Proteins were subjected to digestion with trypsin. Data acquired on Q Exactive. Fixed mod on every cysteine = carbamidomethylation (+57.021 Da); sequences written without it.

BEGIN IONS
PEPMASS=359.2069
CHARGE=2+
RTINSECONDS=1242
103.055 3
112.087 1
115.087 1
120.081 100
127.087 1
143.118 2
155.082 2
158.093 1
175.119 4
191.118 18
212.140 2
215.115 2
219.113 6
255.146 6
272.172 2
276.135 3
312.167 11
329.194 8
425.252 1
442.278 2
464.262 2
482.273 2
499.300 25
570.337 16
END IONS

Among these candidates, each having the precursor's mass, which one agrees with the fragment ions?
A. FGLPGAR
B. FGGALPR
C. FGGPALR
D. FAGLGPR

FAGLGPR, choice D. Count of matched b and y ions: 2 for A, 3 for B, 2 for C and 8 for D.

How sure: 99%
Peaks accounted for: 175.119 = y1+ +R | 272.172 = y2+ +P | 329.194 = y3+ +G | 442.278 = y4+ +L | 499.300 = y5+ +G | 570.337 = y6+ +A | 219.113 = b2+ +FA | 276.135 = b3+ +G | 158.093 = y1-NH3+ | 255.146 = y2-NH3+ | 312.167 = y3-NH3+ | 425.252 = y4-NH3+ | 482.273 = y5-NH3+ | 191.118 = a2+ | 127.087 = int(GP-CO) | 155.082 = int(GP) | 112.087 = immonium R-NH3 | 120.081 = immonium F